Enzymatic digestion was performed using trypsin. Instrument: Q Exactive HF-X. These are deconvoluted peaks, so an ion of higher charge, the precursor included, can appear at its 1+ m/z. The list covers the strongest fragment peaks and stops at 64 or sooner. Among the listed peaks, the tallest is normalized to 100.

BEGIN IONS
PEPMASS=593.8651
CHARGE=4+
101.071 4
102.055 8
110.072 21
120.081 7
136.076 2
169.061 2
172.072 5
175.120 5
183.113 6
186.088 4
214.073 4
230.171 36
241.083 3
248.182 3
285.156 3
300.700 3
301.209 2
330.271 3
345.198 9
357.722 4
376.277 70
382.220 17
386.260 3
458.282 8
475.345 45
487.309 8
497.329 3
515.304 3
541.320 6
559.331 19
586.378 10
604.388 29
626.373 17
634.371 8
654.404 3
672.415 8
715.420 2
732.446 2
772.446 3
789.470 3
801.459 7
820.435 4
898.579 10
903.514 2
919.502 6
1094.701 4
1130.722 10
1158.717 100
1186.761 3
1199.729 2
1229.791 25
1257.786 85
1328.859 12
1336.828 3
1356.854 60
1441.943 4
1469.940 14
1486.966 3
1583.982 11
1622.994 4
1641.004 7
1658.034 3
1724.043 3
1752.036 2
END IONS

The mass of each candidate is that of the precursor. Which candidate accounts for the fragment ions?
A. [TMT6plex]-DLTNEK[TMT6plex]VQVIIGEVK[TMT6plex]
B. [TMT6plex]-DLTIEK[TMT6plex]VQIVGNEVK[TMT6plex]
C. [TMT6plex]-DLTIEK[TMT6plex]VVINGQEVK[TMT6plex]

[TMT6plex]-DLTIEK[TMT6plex]VVINGQEVK[TMT6plex], choice C.

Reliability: 99%
Labelled peaks: {"376.28": "y1", "475.35": "y2", "604.39": "y3", "732.45": "y4", "789.47": "y5", "903.51": "y6", "345.20": "b1", "458.28": "b2", "559.33": "b3", "672.42": "b4", "801.46": "b5", "1158.72": "b6", "1257.79": "b7", "1356.85": "b8", "1469.94": "b9", "1583.98": "b10", "1641.00": "b11", "586.38": "y3-H2O", "715.42": "y4-NH3", "357.72": "y4-H2O²⁺", "772.45": "y5-NH3", "541.32": "b3-H2O", "654.40": "b4-H2O", "1622.99": "b11-H2O", "1752.04": "b12-NH3", "1130.72": "a6", "1229.79": "a7", "1328.86": "a8", "1441.94": "a9", "172.07": "internal NG", "186.09": "internal GQ", "285.16": "internal ING", "487.31": "internal EK[TMT6plex]", "101.07": "imm(Q)", "102.06": "imm(E)", "230.17": "tag ion"}